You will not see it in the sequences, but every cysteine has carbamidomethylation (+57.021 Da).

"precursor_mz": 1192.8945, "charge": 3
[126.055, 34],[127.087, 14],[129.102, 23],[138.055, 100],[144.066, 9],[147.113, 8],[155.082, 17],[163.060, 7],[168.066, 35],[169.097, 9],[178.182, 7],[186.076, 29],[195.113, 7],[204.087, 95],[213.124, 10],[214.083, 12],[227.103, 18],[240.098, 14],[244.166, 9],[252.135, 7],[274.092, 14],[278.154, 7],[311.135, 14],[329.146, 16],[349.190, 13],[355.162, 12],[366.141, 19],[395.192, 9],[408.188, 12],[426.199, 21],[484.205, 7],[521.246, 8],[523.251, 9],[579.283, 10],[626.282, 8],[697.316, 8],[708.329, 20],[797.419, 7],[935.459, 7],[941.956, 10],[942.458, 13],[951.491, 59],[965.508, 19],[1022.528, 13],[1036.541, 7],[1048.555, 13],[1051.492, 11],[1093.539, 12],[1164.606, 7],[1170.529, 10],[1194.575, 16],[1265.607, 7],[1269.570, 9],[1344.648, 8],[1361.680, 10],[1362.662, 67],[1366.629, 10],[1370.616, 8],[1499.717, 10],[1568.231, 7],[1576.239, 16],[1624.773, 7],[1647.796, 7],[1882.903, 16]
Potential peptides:
* SSGPPPPSGSSGSEAAAGAAAPASQHPATGTGAVQ(+0.98)TEAMK - strong
Elemental formula: C147H234N44O58S
Calculated mass: 3575.6434 Da
Mass error: +5.1 ppm
Matched intensity: 36%
Bond coverage: 15 of 39
Observed mass: 3575.662 Da
Residues the ladder does not order: S1-P4, P7-A21, P22-Q25, G30-T31, G32-V34, T36-E37
Peak identities:
  1362.66 y14
  129.10 y1-H2O
  426.20 b5
  708.33 y6
  1576.24 y35++
  1882.90 y19
  329.15 b4
  1194.58 y12
  311.14 b4-H2O
  942.46 y19++ isotope
  349.19 y3
  214.08 b3-H2O
  1093.54 y11
  408.19 b5-H2O
  941.96 y19++
  1499.72 y15
  579.28 y5
  395.19 y7-H2O++
  523.25 b6
  521.25 int. PASQH
  1344.65 y14-H2O
  147.11 y1
  1624.77 y36++
  278.15 y2
  935.46 y9
  1265.61 y13
  252.14 int. GPP

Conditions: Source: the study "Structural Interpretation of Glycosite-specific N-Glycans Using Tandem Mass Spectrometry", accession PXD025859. Recorded for this sample: organism: Mus musculus; material: brain; treatment: untreated; extract: MAX glycopeptide enrichment. Proteolysis was carried out with trypsin. Measured on Orbitrap Fusion Lumos (HCD).